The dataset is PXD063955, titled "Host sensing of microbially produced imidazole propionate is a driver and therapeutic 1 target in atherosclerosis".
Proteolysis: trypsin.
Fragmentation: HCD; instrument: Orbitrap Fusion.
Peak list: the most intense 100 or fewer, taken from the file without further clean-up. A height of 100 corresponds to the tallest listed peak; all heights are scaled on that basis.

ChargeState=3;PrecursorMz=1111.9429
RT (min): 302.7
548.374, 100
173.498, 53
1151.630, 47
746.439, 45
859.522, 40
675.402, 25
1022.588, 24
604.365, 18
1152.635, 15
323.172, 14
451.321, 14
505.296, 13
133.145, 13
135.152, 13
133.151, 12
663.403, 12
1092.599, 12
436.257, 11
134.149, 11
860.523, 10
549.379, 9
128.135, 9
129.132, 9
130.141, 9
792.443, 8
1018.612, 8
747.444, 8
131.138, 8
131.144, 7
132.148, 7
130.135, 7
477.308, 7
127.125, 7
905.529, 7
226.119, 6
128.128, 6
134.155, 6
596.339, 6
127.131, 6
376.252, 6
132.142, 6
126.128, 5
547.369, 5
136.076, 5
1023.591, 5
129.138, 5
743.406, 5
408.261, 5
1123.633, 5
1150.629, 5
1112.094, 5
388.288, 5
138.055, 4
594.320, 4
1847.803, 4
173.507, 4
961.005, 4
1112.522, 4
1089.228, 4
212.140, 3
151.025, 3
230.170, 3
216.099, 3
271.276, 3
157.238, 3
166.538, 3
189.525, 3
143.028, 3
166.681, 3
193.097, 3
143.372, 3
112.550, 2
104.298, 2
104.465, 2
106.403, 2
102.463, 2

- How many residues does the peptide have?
  25 amino acid residues.

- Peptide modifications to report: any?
  Affirmative: a TMTpro tag on the N-terminus and a TMTpro tag on K25.

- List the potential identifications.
  [TMTpro]-AEVAAIYEPPQIGTQNSLELLEDPK[TMTpro] 0.99

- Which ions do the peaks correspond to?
  126.128 reporter ion; 127.125 reporter ion; 127.131 reporter ion; 128.128 reporter ion; 128.135 reporter ion; 129.132 reporter ion; 129.138 reporter ion; 130.135 reporter ion; 130.141 reporter ion; 131.138 reporter ion; 131.144 reporter ion; 132.142 reporter ion; 132.148 reporter ion; 133.145 reporter ion; 133.151 reporter ion; 134.149 reporter ion; 134.155 reporter ion; 135.152 reporter ion; 136.076 Y immonium; 226.119 internal PQ; 323.172 internal PPQ; 376.252 b1; 436.257 internal PPQI; 451.321 y1; 505.296 b2; 548.374 y2; 549.379 y2 isotope; 604.365 b3; 663.403 y3; 675.402 b4; 746.439 b5; 747.444 b5 isotope; 792.443 y4; 859.522 b6; 860.523 b6 isotope; 905.529 y5; 1018.612 y6; 1022.588 b7; 1023.591 b7 isotope; 1123.633 a8; 1151.630 b8; 1152.635 b8 isotope